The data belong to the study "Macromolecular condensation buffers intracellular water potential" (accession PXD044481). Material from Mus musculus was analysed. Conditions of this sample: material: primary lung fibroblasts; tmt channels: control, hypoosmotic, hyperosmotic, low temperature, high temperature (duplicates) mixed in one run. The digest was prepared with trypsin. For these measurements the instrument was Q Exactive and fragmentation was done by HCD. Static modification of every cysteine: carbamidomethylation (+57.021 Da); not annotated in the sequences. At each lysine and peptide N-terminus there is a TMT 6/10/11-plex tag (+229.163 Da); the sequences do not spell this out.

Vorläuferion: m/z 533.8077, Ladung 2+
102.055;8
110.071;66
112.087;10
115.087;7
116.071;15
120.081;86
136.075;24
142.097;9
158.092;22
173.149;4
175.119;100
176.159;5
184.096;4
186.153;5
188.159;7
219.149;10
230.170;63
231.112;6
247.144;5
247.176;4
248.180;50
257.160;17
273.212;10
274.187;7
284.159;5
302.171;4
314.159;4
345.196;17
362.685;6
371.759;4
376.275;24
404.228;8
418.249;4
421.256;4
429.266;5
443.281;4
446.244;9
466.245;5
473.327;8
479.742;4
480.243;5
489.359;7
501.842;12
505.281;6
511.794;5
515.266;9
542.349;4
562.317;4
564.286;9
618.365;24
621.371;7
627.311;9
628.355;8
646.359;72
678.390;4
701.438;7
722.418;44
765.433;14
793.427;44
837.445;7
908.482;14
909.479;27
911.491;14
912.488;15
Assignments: 112.087 = immonium R-NH3 | 120.081 = immonium F | 158.092 = y1-NH3 | 175.119 = y1 | 219.149 = FV-CO internal | 230.170 = intact tag | 247.144 = FV internal | 257.160 = y2-NH3 | 274.187 = y2 | 284.159 = TSL-H2O internal | 302.171 = TSL internal | 345.196 = b1 | 404.228 = y3-NH3 | 418.249 = a2 | 421.256 = y3 | 446.244 = b2 | 505.281 = a3 | 515.266 = b3-H2O | 618.365 = a4 | 621.371 = y5 | 628.355 = b4-H2O | 646.359 = b4 | 722.418 = y6 | 765.433 = a5 | 793.427 = b5
Candidate peptides: {"DTSLFVR": "95%"}
Modifications: only the fixed ones; Formula: C45[13C]4H80N11[15N]O14; Monoisotopic mass: 1065.6021 Da; Precursor mass error: -1.2 ppm; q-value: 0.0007; Species: Mus musculus; Precursor neutral mass: 1065.601 Da; Residues the ladder does not order: S3-L4